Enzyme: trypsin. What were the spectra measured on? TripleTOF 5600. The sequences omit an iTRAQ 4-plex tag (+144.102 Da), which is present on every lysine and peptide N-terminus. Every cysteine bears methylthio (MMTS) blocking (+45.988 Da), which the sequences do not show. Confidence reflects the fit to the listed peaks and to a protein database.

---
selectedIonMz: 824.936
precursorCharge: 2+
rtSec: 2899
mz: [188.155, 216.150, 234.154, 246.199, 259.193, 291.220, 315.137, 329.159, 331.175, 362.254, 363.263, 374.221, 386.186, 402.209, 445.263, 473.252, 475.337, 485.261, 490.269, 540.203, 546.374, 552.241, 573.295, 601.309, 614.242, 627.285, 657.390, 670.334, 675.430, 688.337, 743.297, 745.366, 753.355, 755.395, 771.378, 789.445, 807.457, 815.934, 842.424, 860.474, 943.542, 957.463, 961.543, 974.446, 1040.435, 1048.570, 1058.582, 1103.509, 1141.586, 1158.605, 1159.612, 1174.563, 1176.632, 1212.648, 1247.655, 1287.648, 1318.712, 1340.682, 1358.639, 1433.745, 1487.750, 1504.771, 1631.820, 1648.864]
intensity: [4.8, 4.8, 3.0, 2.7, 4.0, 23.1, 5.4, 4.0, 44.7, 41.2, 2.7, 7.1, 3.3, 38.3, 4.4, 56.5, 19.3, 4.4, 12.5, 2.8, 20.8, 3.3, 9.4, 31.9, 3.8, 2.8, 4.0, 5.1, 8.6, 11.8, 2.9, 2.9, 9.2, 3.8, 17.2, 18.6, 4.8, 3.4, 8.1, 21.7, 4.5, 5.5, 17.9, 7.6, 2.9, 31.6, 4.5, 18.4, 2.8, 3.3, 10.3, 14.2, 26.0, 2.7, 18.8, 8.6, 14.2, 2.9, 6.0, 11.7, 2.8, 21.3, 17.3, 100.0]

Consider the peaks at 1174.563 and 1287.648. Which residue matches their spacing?
The match is leucine or isoleucine (L/I): gap 113.085, residue mass 113.084.

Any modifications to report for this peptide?
The answer is no.

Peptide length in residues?
The peptide is 14 residues long.

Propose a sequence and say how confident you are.
ADAAQSTANEALAK
P(correct): 99%
Next best: none close

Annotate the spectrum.
188.155: a1+; 216.150: b1+; 291.220: y1+; 331.175: b2+; 362.254: y2+; 374.221: a3+; 402.209: b3+; 473.252: b4+; 475.337: y3+; 546.374: y4+; 601.309: b5+; 670.334: b6-H2O+; 688.337: b6+; 771.378: b7-H2O+; 789.445: y6+; 815.934: precursor-H2O++; 842.424: b8-H2O+; 943.542: y8-H2O+; 961.543: y8+; 1048.570: y9+; 1103.509: b10+; 1158.605: y10-H2O+; 1159.612: y10-NH3+; 1174.563: b11+; 1176.632: y10+; 1247.655: y11+; 1287.648: b12+; 1318.712: y12+; 1340.682: b13-H2O+; 1433.745: y13+

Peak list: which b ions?
b1, b2, b3, b4, b5, b6, b10, b11 and b12.